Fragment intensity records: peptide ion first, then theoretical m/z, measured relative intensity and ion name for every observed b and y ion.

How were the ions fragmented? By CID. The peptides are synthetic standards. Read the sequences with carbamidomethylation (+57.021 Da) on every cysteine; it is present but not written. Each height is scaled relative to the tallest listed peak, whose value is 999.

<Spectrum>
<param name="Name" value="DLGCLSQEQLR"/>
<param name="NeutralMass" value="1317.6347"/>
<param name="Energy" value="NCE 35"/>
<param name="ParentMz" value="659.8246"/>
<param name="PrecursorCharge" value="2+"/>
<mzs>229.118 286.140 288.203 416.262 437.243 446.170 517.258 545.304 559.254 602.311 646.286 673.363 760.395 774.345 873.479 903.388 1031.446 1033.510 1090.531 1144.530</mzs>
<intensities>60 50 150 180 20 160 170 689 330 70 110 250 999 100 490 90 120 60 170 130</intensities>
<ann>"b2+" "b3+" "y2+" "y3+" "y7++" "b4+" "y8++" "y4+" "b5+" "y10++" "b6+" "y5+" "y6+" "b7+" "y7+" "b8+" "b9+" "y8+" "y9+" "b10+"</ann>
</Spectrum>

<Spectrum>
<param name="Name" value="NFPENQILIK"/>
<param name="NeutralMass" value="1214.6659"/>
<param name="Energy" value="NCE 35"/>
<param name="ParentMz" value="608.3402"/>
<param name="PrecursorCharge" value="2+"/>
<mzs>260.197 262.119 373.281 477.785 551.319 728.466 857.509 954.562 956.484 1069.568</mzs>
<intensities>10 130 20 999 30 20 20 759 20 30</intensities>
<ann>"y2+" "b2+" "y3+" "y8++" "y9++" "y6+" "y7+" "y8+" "b8+" "b9+"</ann>
</Spectrum>

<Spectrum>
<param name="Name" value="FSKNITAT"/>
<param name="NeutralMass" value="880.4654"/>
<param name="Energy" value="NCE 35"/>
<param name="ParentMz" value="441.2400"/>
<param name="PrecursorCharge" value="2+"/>
<mzs>191.103 235.108 292.150 346.192 363.203 367.706 381.711 405.234 590.330 647.372 691.377 734.404 762.414</mzs>
<intensities>235 235 176 118 353 353 411 176 294 470 529 118 999</intensities>
<ann>"y2+" "b2+" "y3+" "b6++" "b3+" "y7++" "b7++" "y4+" "b5+" "y6+" "b6+" "y7+" "b7+"</ann>
</Spectrum>

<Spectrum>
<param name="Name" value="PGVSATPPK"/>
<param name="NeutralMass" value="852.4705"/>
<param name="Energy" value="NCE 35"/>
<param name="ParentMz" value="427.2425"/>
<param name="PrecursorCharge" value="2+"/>
<mzs>147.113 155.081 221.637 244.166 254.150 257.155 300.671 341.218 350.205 378.716 412.219 442.266 513.303 600.335 610.320 699.404 707.372 756.425</mzs>
<intensities>80 310 20 190 250 30 20 999 260 100 210 170 400 769 90 290 60 490</intensities>
<ann>"y1+" "b2+" "y4++" "y2+" "b3+" "y5++" "y6++" "y3+" "y7++" "y8++" "b5+" "y4+" "y5+" "y6+" "b7+" "y7+" "b8+" "y8+"</ann>
</Spectrum>

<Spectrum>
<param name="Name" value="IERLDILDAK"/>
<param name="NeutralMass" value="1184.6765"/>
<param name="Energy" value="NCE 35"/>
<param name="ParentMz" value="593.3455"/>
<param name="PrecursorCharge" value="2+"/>
<mzs>218.150 333.177 399.235 446.261 472.282 484.774 512.319 536.803 559.345 627.346 674.372 740.430 787.456 853.514 968.541 1039.578</mzs>
<intensities>280 60 20 20 100 40 10 10 170 240 20 80 30 120 999 180</intensities>
<ann>"y2+" "y3+" "b3+" "y4+" "y8++" "b8++" "b4+" "y9++" "y5+" "b5+" "y6+" "b6+" "y7+" "b7+" "b8+" "b9+"</ann>
</Spectrum>

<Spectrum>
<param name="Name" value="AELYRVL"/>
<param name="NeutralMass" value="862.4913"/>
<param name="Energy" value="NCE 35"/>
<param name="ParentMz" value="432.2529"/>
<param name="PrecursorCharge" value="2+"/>
<mzs>132.102 201.087 231.170 314.171 332.213 366.706 387.271 396.734 477.234 550.335 633.336 663.419 732.404</mzs>
<intensities>10 490 20 160 130 60 110 50 40 430 30 999 90</intensities>
<ann>"y1+" "b2+" "y2+" "b3+" "y5++" "b6++" "y3+" "y6++" "b4+" "y4+" "b5+" "y5+" "b6+"</ann>
</Spectrum>

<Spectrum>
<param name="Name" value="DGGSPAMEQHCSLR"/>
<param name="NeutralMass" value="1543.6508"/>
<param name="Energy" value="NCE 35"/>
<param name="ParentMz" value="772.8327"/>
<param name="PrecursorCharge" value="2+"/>
<mzs>317.109 375.235 414.162 485.199 530.737 535.266 566.255 585.719 614.782 616.240 658.298 672.325 686.808 715.319 745.282 800.383 873.341 929.426 1010.400 1060.466 1131.503 1170.430 1228.556 1370.546</mzs>
<intensities>30 40 10 30 40 170 40 20 999 70 90 230 110 699 70 190 20 220 90 130 70 50 220 40</intensities>
<ann>"b4+" "y3+" "b5+" "b6+" "y8++" "y4+" "y9++" "b11++" "y10++" "b7+" "y11++" "y5+" "y12++" "y13++" "b8+" "y6+" "b9+" "y7+" "b10+" "y8+" "y9+" "b11+" "y10+" "b13+"</ann>
</Spectrum>